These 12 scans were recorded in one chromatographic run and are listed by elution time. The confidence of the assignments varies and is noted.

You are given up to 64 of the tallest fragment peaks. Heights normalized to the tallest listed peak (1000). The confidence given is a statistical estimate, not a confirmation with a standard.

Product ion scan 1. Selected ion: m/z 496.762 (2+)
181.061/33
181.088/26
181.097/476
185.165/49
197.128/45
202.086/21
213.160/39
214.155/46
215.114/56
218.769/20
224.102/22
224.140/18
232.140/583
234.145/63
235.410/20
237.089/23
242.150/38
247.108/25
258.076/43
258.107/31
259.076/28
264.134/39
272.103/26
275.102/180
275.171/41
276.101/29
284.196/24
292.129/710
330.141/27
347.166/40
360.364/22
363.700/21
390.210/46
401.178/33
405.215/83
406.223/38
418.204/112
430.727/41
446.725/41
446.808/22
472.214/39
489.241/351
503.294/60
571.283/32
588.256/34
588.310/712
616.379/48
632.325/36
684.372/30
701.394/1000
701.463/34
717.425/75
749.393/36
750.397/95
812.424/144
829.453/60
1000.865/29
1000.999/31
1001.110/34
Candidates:
#1 M(ox)QTILSQR (prob. 0.90)
Identified fragments:
* 390.210 = y3
* 503.294 = y4
* 616.379 = y5
* 717.425 = y6
* 276.101 = b2
* 259.076 = b2-NH3

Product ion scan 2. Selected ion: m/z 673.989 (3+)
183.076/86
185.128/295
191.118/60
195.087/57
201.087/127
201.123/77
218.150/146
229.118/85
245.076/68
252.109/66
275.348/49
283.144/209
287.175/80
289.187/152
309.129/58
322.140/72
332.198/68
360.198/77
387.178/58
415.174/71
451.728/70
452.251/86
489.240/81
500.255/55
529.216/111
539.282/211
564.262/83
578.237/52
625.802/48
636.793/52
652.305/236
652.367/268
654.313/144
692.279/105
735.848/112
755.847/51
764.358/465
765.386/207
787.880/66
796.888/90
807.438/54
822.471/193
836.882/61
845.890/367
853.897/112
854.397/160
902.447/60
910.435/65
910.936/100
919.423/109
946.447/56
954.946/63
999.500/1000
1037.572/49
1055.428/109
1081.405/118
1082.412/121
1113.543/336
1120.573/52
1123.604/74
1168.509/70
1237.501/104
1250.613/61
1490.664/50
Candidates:
#1 EALDESDHSDVGILSYAAK (prob. 0.99)
Identified fragments:
* 218.150 = y2
* 289.187 = y3
* 452.251 = y4
* 539.282 = y5
* 652.367 = y6
* 822.471 = y8
* 1123.604 = y11
* 853.897 = y16(2+)
* 910.435 = y17(2+)
* 201.087 = b2
* 201.123 = y2-NH3
* 183.076 = b2-H2O
* 1081.405 = b10-H2O
* 1237.501 = b12-H2O
* 322.140 = internal SYA
* 854.397 = y16(2+) isotope
* 910.936 = y17(2+) isotope
* 1082.412 = b10-H2O isotope

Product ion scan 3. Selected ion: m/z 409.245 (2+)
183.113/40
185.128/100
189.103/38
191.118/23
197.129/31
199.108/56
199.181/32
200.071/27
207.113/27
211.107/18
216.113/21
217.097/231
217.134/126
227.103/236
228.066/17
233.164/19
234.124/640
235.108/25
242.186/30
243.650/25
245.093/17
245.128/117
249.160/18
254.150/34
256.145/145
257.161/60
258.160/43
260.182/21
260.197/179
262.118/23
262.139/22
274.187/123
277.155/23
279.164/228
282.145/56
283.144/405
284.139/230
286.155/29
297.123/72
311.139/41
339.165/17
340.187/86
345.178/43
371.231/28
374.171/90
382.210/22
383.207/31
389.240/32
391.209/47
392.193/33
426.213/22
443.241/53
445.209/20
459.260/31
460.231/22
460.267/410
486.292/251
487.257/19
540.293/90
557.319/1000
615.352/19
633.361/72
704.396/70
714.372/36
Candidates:
#1 LAFPEIK (prob. 0.90)
Identified fragments:
* 260.197 = y2
* 389.240 = y3
* 486.292 = y4
* 243.650 = y4(2+)
* 633.361 = y5
* 704.396 = y6
* 185.128 = b2
* 242.186 = y2-H2O
* 371.231 = y3-H2O
* 615.352 = y5-H2O

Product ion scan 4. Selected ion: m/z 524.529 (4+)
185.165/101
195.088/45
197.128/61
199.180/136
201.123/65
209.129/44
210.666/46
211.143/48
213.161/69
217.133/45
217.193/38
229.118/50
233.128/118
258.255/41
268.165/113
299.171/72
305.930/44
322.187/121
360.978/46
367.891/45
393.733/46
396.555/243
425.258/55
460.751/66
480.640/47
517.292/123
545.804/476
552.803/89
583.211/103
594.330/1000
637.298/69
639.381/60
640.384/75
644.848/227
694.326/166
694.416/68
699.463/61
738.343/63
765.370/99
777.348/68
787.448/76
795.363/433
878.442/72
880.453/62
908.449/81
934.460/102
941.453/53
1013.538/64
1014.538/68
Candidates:
#1 LVHGESDGLPGLVIDRFDR (prob. 0.90)
Identified fragments:
* 460.751 = y7(2+)
* 517.292 = y8(2+)
* 545.804 = y9(2+)
* 594.330 = y10(2+)
* 396.555 = y10(3+)
* 213.161 = b2
* 738.343 = b7
* 795.363 = b8
* 908.449 = b9
* 777.348 = b8-H2O
* 185.165 = a2
* 880.453 = a9
* 195.088 = internal HG
* 201.123 = internal ID-CO
* 211.143 = internal LP
* 229.118 = internal ID
* 268.165 = internal GLP

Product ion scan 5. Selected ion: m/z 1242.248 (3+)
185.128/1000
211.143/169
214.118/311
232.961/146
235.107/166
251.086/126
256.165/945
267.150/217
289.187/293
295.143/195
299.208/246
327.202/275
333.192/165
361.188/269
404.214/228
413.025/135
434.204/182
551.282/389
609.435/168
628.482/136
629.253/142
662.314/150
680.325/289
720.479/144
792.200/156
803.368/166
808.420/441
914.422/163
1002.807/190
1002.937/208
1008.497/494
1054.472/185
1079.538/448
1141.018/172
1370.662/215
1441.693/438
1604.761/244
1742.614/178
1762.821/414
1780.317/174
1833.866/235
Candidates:
#1 IAAAFSNDTLFFFSETEASAYAQYAAEKEFDAAK (prob. 0.90)
Identified fragments:
* 289.187 = y3
* 404.214 = y4
* 551.282 = y5
* 680.325 = y6
* 808.420 = y7
* 1008.497 = y9
* 1079.538 = y10
* 1370.662 = y12
* 1441.693 = y13
* 1604.761 = y14
* 1833.866 = y17
* 185.128 = b2
* 256.165 = b3
* 327.202 = b4
* 1762.821 = b16
* 662.314 = y6-H2O
* 299.208 = a4
* 214.118 = internal AAA
* 235.107 = internal FS
* 267.150 = internal FF-CO
* 295.143 = internal FF
* 361.188 = internal AAAF
* 434.204 = internal AYAQ

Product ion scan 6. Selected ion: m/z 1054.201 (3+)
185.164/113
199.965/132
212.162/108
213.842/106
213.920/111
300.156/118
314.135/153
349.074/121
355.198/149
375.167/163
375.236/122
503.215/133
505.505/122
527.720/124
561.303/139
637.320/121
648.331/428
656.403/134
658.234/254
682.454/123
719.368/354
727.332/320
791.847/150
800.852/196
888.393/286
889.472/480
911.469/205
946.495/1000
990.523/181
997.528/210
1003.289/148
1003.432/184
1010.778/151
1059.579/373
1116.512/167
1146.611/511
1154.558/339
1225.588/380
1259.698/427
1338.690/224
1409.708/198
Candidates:
#1 EPMGNM(ox)IVDIGGGTTEIAVISLGGIASGESLR (prob. 0.60)
#2 EPM(ox)GNMIVDIGGGTTEIAVISLGGIASGESLR (prob. 0.30)
Localization is not certain.
Identified fragments (best match):
* 375.236 = y3
* 561.303 = y5
* 648.331 = y6
* 719.368 = y7
* 889.472 = y9
* 946.495 = y10
* 1059.579 = y11
* 1146.611 = y12
* 1259.698 = y13
* 888.393 = b8
* 1003.432 = b9
* 1116.512 = b10
* 658.234 = b6-H2O
* 375.167 = internal NM(ox)I

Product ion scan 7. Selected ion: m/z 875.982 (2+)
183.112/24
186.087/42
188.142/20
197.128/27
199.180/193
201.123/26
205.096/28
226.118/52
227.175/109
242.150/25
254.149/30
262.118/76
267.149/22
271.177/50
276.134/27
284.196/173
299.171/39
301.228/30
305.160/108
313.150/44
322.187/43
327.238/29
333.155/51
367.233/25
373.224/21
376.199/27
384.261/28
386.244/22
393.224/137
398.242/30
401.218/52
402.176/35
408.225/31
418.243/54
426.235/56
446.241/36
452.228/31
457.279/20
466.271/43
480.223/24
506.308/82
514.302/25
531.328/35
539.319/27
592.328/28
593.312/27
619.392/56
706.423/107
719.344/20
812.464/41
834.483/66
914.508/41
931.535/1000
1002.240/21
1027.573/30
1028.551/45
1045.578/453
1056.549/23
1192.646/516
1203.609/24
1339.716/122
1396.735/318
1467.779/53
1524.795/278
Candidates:
#1 LLGAGFFNPQSLIAFR (prob. 0.99)
Identified fragments:
* 322.187 = y2
* 393.224 = y3
* 506.308 = y4
* 619.392 = y5
* 706.423 = y6
* 834.483 = y7
* 931.535 = y8
* 466.271 = y8(2+)
* 1045.578 = y9
* 1192.646 = y10
* 1339.716 = y11
* 1396.735 = y12
* 1467.779 = y13
* 1524.795 = y14
* 227.175 = b2
* 284.196 = b3
* 305.160 = y2-NH3
* 376.199 = y3-NH3
* 914.508 = y8-NH3
* 1027.573 = y9-H2O
* 1028.551 = y9-NH3
* 199.180 = a2
* 183.112 = internal SL-H2O
* 186.087 = internal GAG
* 201.123 = internal SL
* 205.096 = internal GF
* 226.118 = internal PQ
* 242.150 = internal LGA
* 262.118 = internal FN
* 276.134 = internal AGF
* 299.171 = internal LGAG
* 313.150 = internal PQS
* 333.155 = internal GAGF
* 426.235 = internal PQSL
* 539.319 = internal PQSLI

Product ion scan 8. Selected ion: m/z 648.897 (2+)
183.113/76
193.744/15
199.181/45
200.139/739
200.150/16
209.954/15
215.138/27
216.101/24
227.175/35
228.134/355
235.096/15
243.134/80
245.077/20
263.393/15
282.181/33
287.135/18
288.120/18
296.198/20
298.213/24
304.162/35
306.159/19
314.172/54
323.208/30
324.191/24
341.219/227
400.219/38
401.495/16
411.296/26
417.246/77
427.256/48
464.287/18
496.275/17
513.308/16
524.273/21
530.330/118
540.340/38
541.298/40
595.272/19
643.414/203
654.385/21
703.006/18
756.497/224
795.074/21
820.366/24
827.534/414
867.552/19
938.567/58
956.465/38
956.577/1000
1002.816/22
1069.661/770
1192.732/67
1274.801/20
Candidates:
#1 NLIEALLILER (prob. 0.99)
Identified fragments:
* 304.162 = y2
* 417.246 = y3
* 530.330 = y4
* 643.414 = y5
* 756.497 = y6
* 827.534 = y7
* 956.577 = y8
* 1069.661 = y9
* 228.134 = b2
* 341.219 = b3
* 541.298 = b5
* 654.385 = b6
* 287.135 = y2-NH3
* 400.219 = y3-NH3
* 513.308 = y4-NH3
* 938.567 = y8-H2O
* 323.208 = b3-H2O
* 324.191 = b3-NH3
* 524.273 = b5-NH3
* 200.139 = a2
* 199.181 = internal LI-CO
* 215.138 = internal IE-CO
* 227.175 = internal LI
* 243.134 = internal IE
* 298.213 = internal ALL
* 314.172 = internal IEA
* 411.296 = internal ALLI
* 427.256 = internal LIEA

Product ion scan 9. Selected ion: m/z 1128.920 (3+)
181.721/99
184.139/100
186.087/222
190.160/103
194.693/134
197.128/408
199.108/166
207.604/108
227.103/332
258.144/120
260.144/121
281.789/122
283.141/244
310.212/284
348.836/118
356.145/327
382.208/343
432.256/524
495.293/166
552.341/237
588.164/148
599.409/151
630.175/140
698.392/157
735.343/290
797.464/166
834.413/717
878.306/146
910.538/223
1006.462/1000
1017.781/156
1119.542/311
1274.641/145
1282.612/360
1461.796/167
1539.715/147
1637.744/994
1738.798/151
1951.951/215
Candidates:
#1 ANPVLLEPIMKVEVITPEEYLGDVMGDLSGR (prob. 0.90)
Identified fragments:
* 432.256 = y4
* 735.343 = y7
* 834.413 = y8
* 1006.462 = y10
* 1119.542 = y11
* 1282.612 = y12
* 1637.744 = y15
* 1738.798 = y16
* 186.087 = b2
* 283.141 = b3
* 382.208 = b4
* 495.293 = b5
* 197.128 = internal PV
* 199.108 = internal TP
* 227.103 = internal EP
* 258.144 = internal LSG
* 260.144 = internal MK
* 310.212 = internal PVL
* 356.145 = internal PEE
* 552.341 = internal PVLLE
* 698.392 = internal PIMKVE

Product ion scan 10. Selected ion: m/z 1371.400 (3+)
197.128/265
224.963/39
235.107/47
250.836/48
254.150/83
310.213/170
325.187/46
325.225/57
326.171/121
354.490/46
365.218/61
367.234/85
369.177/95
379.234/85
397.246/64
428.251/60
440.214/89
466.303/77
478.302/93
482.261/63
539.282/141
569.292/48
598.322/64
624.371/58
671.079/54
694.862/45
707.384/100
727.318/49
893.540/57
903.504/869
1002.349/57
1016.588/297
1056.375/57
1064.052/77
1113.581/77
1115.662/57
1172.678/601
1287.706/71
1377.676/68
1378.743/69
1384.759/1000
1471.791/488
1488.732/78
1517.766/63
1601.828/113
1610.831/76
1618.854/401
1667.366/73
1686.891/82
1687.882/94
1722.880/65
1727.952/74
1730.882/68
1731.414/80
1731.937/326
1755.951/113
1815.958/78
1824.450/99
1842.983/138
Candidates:
#1 GVPVISVQLWYDREISPIDNVLFSPDGVIPVYANLAR (prob. 0.90)
Identified fragments:
* 707.384 = y6
* 903.504 = y8
* 1016.588 = y9
* 1115.662 = y10
* 1172.678 = y11
* 1287.706 = y12
* 1384.759 = y13
* 1471.791 = y14
* 1618.854 = y15
* 1731.937 = y16
* 1730.882 = y30(2+)
* 254.150 = b3
* 466.303 = b5
* 893.540 = b9
* 1755.951 = b15
* 1842.983 = b16
* 1601.828 = y15-NH3
* 1727.952 = a15
* 197.128 = internal VP
* 235.107 = internal FS
* 310.213 = internal PVI
* 326.171 = internal PID
* 367.234 = internal GVIP
* 369.177 = internal PDGV
* 397.246 = internal PVIS
* 428.251 = internal ISVQ
* 440.214 = internal PIDN
* 482.261 = internal PDGVI
* 539.282 = internal PIDNV
* 624.371 = internal PVISVQ

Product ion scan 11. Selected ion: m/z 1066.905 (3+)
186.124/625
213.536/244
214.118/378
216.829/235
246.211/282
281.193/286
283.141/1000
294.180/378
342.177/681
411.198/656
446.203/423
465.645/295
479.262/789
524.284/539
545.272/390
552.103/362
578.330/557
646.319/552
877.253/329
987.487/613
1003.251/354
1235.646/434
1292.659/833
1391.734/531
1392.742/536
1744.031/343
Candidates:
#1 NVQPGQYVTPGQQLIAIVGSGDLWVVANFK (prob. 0.90)
Identified fragments:
* 294.180 = y2
* 479.262 = y4
* 578.330 = y5
* 1235.646 = y11
* 1292.659 = y12
* 1391.734 = y13
* 214.118 = b2
* 342.177 = b3
* 987.487 = b9
* 186.124 = a2
* 283.141 = internal QPG
* 411.198 = internal QPGQ
* 446.203 = internal PGQY
* 524.284 = internal PGQQL
* 545.272 = internal PGQYV
* 646.319 = internal PGQYVT
* 1392.742 = y13 isotope

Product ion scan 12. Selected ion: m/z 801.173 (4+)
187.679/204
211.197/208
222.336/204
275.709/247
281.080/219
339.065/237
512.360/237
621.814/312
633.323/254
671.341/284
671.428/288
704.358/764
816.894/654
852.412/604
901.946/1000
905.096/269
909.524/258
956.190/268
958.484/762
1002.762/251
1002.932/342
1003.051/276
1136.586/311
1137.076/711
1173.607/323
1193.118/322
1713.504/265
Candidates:
#1 RRDDVLLMQDAGFDAVLIGEGLLASEELR (prob. 0.90)
Identified fragments:
* 633.323 = y5
* 704.358 = y6
* 1173.607 = y11
* 621.814 = b10(2+)
* 816.894 = b14(2+)
* 852.412 = b15(2+)
* 901.946 = b16(2+)
* 958.484 = b17(2+)
* 1136.586 = b21(2+)
* 1193.118 = b22(2+)

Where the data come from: Origin (species): Chlorobaculum tepidum TLS. Sample details: material: whole cell lysate; time: 40 hours post incubation. Proteins were cut into peptides with trypsin. Frag. method: HCD.